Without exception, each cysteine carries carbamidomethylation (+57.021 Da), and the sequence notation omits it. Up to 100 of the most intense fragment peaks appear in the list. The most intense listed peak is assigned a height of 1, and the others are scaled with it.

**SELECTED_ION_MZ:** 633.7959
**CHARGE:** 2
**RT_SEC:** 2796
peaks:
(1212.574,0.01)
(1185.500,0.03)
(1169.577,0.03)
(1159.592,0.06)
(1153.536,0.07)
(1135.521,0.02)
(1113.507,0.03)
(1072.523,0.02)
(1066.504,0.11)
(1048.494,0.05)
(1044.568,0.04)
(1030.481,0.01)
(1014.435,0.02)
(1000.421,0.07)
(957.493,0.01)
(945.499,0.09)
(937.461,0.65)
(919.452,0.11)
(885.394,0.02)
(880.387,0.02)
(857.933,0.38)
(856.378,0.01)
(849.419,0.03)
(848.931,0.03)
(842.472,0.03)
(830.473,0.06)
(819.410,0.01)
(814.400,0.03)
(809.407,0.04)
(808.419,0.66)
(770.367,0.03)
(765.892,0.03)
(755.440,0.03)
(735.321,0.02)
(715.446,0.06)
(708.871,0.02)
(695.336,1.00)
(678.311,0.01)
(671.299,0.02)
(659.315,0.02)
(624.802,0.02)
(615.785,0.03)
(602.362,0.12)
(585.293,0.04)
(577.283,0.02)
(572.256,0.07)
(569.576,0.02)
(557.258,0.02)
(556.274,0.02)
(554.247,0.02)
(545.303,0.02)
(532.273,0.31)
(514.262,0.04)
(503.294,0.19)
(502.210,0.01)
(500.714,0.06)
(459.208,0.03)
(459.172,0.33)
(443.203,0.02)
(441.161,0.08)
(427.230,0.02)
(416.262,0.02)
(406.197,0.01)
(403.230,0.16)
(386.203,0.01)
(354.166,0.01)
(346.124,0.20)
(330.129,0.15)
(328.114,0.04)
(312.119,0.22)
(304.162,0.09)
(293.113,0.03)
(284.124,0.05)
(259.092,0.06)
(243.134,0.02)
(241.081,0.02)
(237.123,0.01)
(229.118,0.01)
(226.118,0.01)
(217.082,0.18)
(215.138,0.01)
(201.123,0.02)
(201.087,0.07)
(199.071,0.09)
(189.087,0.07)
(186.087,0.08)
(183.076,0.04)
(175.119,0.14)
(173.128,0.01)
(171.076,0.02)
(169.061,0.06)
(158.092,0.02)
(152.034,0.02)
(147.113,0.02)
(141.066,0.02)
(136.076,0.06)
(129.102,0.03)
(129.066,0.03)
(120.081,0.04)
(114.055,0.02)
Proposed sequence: (+42.01)-ASEELYEVER (prob. 99%)
Modified residues: acetylation on the N-terminus
Chemical formula: C54H83N13O22
Mass error: -0.2 ppm
Bond coverage: 9 of 9
Protein's organism: Homo sapiens
Order not fixed by the main ion series: none
Fragment matches: 114.055 = b1, 136.076 = immonium Y, 158.092 = y1-NH3, 175.119 = y1, 183.076 = b2-H2O, 189.087 = int(SE-CO), 199.071 = int(SE-H2O), 201.087 = b2, 201.123 = int(EV-CO), 215.138 = int(EL-CO), 217.082 = int(SE), 229.118 = int(EV), 241.081 = int(EE-H2O), 243.134 = int(EL), 259.092 = int(EE), 293.113 = int(YE), 304.162 = y2, 312.119 = b3-H2O, 328.114 = int(SEE-H2O), 330.129 = b3, 346.124 = int(SEE), 386.203 = y3-NH3, 403.230 = y3, 406.197 = int(ELY), 441.161 = b4-H2O, 459.172 = b4, 459.208 = int(SEEL), 514.262 = y4-H2O, 532.273 = y4, 554.247 = b5-H2O, 572.256 = b5, 678.311 = y5-NH3, 695.336 = y5, 735.321 = b6, 808.419 = y6, 919.452 = y7-H2O, 937.461 = y7, 1048.494 = y8-H2O, 1066.504 = y8, 1135.521 = y9-H2O, 1153.536 = y9
Probable second peptide in the scan: GQPSNKEDVDDLVSQLR (3+), giving 186.087 = b2, 416.262 = y3, 503.294 = y4, 602.362 = y5, 715.446 = y6, 830.473 = y7, 856.378 = b8, 945.499 = y8, 1044.568 = y9, 1159.592 = y10, 1185.500 = b11

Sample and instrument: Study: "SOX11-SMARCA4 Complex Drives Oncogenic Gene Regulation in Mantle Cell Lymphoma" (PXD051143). Sample organism: Homo sapiens. Sample conditions: strain: JVM2; material: nuclear protein extract; genotype: BioID2-SOX11 fusion; treatment: doxycycline 0.1 ug/mL and biotin 50 uM; time: 24 h; extract: streptavidin pull-down of biotinylated proteins. The sample was digested using trypsin. Fragmentation by HCD; spectra measured on Orbitrap Fusion Lumos.